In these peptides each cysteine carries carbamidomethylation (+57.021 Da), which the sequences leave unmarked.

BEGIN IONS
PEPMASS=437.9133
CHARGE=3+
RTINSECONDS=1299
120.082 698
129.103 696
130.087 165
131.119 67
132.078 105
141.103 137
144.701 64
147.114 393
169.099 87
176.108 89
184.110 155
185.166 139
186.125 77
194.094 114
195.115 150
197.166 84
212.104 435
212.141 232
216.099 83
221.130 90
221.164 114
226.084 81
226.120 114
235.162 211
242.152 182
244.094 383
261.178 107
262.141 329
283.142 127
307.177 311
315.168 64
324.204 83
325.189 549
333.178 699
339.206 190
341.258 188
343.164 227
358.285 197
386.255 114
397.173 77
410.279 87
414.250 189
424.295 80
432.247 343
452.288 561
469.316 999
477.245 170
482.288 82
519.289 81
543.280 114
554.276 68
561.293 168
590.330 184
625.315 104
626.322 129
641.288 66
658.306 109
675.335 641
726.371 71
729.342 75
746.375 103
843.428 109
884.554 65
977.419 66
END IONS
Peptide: KVIQPANEVADK, firm
PTMs: none | Molecular formula: C57H98N16O19 | Calculated monoisotopic mass: 1310.7194 Da | Explained intensity: 59% | Source protein: RE1-silencing transcription factor-like isoform X4 (LOC113493546, A0A7E5VGK3) | Position in protein: 614-625
Assigned peaks: 129.103 [y1-H2O+], 130.087 [y1-NH3+], 141.103 [internal PA-CO], 147.114 [y1+], 169.099 [internal PA], 216.099 [internal NE-CO], 226.084 [internal NE-H2O], 226.120 [internal QP], 235.162 [b4++], 242.152 [internal IQ], 244.094 [internal NE], 262.141 [y2+], 283.142 [internal PAN], 315.168 [y3-H2O+], 333.178 [y3+], 339.206 [internal IQP], 341.258 [b3+], 343.164 [internal NEV], 432.247 [y4+], 452.288 [b4-NH3+], 469.316 [b4+], 477.245 [y9-H2O++], 543.280 [y5-H2O+], 561.293 [y5+], 658.306 [y6-NH3+], 675.335 [y6+], 729.342 [y7-NH3+], 746.375 [y7+], 843.428 [y8+]

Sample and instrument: The origin of the sample is Trichoplusia ni. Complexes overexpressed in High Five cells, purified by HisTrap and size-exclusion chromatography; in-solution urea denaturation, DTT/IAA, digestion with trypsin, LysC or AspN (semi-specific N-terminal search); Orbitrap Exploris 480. Sample conditions: strain: High Five cells; material: purified recombinant human UBR4/KCMF1/CALM1 complex with copurified insect proteins; extract: HisTrap affinity and size-exclusion purification. Cleaved with trypsin. Fragmentation: HCD; instrument: Orbitrap Exploris 480.